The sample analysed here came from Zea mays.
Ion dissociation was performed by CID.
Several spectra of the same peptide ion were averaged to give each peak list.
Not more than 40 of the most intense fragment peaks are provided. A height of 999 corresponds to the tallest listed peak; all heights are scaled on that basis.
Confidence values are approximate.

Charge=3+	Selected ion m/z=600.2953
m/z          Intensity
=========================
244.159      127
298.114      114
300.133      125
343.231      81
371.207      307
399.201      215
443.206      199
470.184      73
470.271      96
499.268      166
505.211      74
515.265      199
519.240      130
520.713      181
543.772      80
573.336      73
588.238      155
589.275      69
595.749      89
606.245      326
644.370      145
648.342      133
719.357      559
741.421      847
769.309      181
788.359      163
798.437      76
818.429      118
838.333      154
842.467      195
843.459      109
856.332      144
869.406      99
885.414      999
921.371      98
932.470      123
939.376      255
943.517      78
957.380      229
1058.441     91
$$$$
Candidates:
- KDTC(+57.02)TYSTTPAMVVPK | very strong
PTMs: carbamidomethylation on C4 | Elemental formula: C77H127N19O26S2 | Calculated mass: 1797.8641 Da | Explained intensity: 56% | Residues whose order the peaks leave open: K1-D2, T3-C4, M12-V13, P15-K16
What each peak is:
244.159  y2
300.133  int PAM
343.231  y3
371.207  y7^2+
399.201  int PAMV
470.184  b8-H2O^2+
505.211  b4
519.240  y14^3+
520.713  b9-H2O^2+
573.336  y5
588.238  b5-H2O
606.245  b5
644.370  y6
741.421  y7
769.309  b6
838.333  b7-H2O
842.467  y8
843.459  y8 M+1
856.332  b7
939.376  b8-H2O
943.517  y9
957.380  b8
1058.441  b9